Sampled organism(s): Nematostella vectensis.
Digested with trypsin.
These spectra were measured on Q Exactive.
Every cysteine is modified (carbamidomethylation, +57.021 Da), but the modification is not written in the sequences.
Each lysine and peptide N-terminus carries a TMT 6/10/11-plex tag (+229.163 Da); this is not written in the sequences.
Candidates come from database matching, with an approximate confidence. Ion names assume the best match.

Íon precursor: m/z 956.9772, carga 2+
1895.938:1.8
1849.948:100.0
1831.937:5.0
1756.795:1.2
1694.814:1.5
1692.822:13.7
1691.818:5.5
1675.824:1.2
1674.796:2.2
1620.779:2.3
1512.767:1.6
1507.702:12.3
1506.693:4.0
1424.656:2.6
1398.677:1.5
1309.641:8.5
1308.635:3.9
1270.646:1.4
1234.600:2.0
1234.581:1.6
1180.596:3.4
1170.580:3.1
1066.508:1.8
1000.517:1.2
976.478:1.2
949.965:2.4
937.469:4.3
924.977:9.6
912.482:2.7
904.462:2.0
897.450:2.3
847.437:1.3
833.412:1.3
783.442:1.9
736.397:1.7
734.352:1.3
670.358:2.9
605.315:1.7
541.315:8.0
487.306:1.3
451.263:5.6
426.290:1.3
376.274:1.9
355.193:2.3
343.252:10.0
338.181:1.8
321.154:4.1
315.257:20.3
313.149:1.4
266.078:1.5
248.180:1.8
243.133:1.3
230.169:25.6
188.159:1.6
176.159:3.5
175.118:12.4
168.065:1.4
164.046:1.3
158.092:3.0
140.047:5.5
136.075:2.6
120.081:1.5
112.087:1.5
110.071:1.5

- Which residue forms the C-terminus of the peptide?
  R, arginine.

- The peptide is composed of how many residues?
  14 residues.

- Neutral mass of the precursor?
  1911.940 Da [(m/z − 1.00728) × 2].

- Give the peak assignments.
  cleaved tag at 230.169 | a1 at 315.257 | y1 at 175.118 | b1 at 343.252 | precursor-CH4SO²⁺ at 924.977 | b3-CH4SO at 541.315 | y3 at 451.263 | y8 at 937.469 | y2-NH3 at 321.154 | y13-CH4SO at 1506.693 | y11 at 1308.635 | b9-CH4SO at 1170.580 | y1-NH3 at 158.092 | b4-CH4SO at 670.358 | b6-CH4SO at 912.482 | imm. Y at 136.075 | b5-CH4SO at 783.442 | y2 at 338.181 | y9 at 1066.508 | b3 at 605.315 | y6 at 736.397 | b9 at 1234.581 | imm. R-NH3 at 112.087 | b5 at 847.437 | b2-CH4SO at 426.290 | y7-NH3 at 833.412 | b4 at 734.352 | b6 at 976.478

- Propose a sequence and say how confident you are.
  IM(ox)DELESNGVEIYR (99%)

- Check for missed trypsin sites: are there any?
  There are none.

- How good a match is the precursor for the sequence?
  From the calculated m/z, 956.9798, an error of -2.7 ppm follows.